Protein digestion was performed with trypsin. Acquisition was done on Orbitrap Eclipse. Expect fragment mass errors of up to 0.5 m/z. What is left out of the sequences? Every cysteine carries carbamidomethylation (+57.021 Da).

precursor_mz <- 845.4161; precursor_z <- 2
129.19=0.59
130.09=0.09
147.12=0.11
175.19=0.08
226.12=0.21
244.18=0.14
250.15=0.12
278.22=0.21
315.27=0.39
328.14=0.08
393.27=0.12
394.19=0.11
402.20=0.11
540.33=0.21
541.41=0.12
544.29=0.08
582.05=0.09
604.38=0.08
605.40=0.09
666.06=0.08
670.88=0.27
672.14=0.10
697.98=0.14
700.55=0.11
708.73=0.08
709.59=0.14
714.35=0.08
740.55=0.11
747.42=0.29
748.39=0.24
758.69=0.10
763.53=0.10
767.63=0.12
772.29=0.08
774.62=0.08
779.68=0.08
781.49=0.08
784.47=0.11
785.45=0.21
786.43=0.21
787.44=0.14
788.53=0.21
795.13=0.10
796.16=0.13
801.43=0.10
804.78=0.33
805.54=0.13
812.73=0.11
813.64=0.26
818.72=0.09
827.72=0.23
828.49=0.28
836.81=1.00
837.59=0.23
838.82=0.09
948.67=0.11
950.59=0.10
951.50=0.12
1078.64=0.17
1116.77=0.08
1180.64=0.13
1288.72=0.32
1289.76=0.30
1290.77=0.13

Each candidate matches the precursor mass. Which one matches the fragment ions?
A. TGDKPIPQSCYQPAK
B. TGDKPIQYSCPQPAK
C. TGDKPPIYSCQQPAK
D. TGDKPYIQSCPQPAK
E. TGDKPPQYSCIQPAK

B, peptide TGDKPIQYSCPQPAK.

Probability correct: 99%
Fragment annotation: 129.19 -> y1-H2O | 147.12 -> y1 | 315.27 -> y3 | 402.20 -> b4 | 540.33 -> y5 | 740.55 -> b7 | 772.29 -> b14++ | 787.44 -> y7 | 795.13 -> y14++ | 836.81 -> p-H2O++ | 950.59 -> y8 | 1078.64 -> y9 | 1288.72 -> y11 | 1289.76 -> y11 isotope